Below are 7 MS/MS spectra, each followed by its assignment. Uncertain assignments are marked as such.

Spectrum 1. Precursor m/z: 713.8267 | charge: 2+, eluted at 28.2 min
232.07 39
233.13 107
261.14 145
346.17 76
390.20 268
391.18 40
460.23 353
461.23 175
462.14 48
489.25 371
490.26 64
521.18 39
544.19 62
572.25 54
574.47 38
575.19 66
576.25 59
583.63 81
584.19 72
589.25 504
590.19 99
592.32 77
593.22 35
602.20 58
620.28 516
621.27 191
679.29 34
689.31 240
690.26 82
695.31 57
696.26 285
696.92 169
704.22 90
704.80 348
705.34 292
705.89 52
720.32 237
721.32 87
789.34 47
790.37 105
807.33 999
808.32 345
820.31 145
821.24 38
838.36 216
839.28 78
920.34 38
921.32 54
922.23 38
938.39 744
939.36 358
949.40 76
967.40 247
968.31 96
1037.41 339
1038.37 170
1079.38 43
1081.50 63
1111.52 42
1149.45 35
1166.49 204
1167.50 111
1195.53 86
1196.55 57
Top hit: FLEVMSMENNGR
Probability: 99%
Formula: C59H95N17O20S2
Intensity explained: 84%
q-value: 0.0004
Cleavage: one end was not made by the enzyme
Order taken from the database: F1-L2, G11-R12
Peak annotations: 807.33: y7, 938.39: y8, 620.28: b5, 589.25: y5, 489.25: b4, 939.36: y8 13C, 460.23: y4, 704.80: precursor-H2O++, 808.32: y7 13C, 1037.41: y9, 390.20: b3, 967.40: b8, 689.31: b6-H2O, 720.32: y6, 838.36: b7, 1166.49: y10, 621.27: b5 13C, 1038.37: y9 13C, 261.14: b2, 820.31: b7-H2O, 1167.50: y10 13C, 233.13: a2, 790.37: y7-NH3, 590.19: y5 13C, 968.31: b8 13C, 721.32: y6 13C, 1195.53: b10, 690.26: b6-H2O 13C, 583.63: y10++, 839.28: b7 13C, 592.32: a5, 949.40: b8-H2O, 346.17: y3, 490.26: b4 13C, 1081.50: b9, 602.20: b5-H2O, 1196.55: b10 13C, 572.25: y5-NH3, 921.32: y8-NH3, 789.34: y7-H2O, 391.18: b3 13C, 232.07: y2, 821.24: b7-H2O 13C, 920.34: y8-H2O, 922.23: y8-NH3 13C, 1149.45: y10-NH3, 679.29: a6

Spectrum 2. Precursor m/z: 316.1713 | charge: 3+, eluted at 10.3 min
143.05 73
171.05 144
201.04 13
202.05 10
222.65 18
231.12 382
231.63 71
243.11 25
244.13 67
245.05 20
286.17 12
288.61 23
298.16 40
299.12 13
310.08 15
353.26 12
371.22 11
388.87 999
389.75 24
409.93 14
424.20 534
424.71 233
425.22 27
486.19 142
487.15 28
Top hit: unidentified

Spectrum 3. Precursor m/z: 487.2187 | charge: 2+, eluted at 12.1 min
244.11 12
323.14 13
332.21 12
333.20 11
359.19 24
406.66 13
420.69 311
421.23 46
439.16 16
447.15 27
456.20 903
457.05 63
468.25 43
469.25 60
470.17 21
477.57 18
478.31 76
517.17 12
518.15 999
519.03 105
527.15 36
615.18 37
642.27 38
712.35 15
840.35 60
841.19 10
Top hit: M[Oxidation]LADAPPQD
Probability: 99%
Formula: C40H64N10O16S
Intensity explained: 80%
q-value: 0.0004
Cleavage: one end was not made by the enzyme
Order taken from the database: M1-A3
Peak annotations: 518.15: b5, 456.20: y4, 519.03: b5 13C, 478.31: precursor-H2O++, 457.05: y4 13C, 840.35: b8, 642.27: y6, 615.18: b6, 527.15: y5, 447.15: b4, 359.19: y3, 712.35: b7, 841.19: b8 13C

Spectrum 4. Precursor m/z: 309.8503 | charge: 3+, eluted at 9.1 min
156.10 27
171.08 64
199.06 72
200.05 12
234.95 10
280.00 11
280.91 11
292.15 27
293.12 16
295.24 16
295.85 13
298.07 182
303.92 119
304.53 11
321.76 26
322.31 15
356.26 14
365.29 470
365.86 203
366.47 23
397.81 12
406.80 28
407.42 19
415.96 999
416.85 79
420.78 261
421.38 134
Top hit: PTSPLRTR
Probability: 60%
Peak annotations: 415.96: y7++, 365.29: y6++, 303.92: precursor-H2O+++, 199.06: b2, 171.08: a2, 406.80: y7-H2O++, 321.76: y5++

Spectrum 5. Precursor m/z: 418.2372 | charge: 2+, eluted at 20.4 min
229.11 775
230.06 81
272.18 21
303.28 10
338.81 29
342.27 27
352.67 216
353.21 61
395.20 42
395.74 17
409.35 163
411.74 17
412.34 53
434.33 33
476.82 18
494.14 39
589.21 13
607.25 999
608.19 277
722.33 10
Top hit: LDFSVVR
Probability: 30%
Peak annotations: 607.25: y5, 229.11: b2, 608.19: y5 13C, 352.67: y6-H2O++, 409.35: precursor-H2O++

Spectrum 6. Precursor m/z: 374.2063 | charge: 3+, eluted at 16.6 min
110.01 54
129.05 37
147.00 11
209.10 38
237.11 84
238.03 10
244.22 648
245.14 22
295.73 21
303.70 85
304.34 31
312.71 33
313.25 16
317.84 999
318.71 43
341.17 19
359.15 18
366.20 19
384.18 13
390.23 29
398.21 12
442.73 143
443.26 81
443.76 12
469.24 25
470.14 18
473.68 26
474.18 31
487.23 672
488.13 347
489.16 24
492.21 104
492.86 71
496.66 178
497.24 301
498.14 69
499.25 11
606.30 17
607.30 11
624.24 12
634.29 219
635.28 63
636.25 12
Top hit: HVFIHPGWK
Probability: 99%
Formula: C56H77N15O10
Intensity explained: 75%
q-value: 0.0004
Cleavage: one end was not made by the enzyme
Order taken from the database: F3-I4, G7-K9
Peak annotations: 317.84: b5++, 487.23: y4, 244.22: y4++, 497.24: b4, 634.29: b5, 442.73: y7++, 492.21: y8++, 303.70: y5-H2O++, 237.11: b2, 498.14: b4 13C, 635.28: b5 13C, 209.10: a2, 129.05: y1-H2O, 312.71: y5++, 390.23: y3, 624.24: y5

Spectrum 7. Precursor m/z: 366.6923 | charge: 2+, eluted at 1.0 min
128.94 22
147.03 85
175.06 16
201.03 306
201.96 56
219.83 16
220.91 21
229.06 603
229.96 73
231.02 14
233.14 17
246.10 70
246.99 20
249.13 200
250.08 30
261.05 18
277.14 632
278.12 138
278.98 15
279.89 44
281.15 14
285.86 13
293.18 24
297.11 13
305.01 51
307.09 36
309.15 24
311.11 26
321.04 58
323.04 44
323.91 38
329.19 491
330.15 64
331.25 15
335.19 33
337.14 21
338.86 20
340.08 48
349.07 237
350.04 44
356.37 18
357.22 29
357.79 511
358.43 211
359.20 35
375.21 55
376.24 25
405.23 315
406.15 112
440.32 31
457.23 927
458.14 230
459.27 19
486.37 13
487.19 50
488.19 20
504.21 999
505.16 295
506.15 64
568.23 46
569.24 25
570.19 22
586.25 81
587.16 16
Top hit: unassigned

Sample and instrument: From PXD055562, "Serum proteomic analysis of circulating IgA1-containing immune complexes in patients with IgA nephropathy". The analysed material came from Homo sapiens. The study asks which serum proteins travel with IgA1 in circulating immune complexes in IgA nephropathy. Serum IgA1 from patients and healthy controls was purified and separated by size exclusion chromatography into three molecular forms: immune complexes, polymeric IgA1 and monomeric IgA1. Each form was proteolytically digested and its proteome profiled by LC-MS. The proteins were cleaved with trypsin. Instrument | LTQ Orbitrap Velos. Low-resolution MS/MS; allow 0.5 m/z on fragment masses.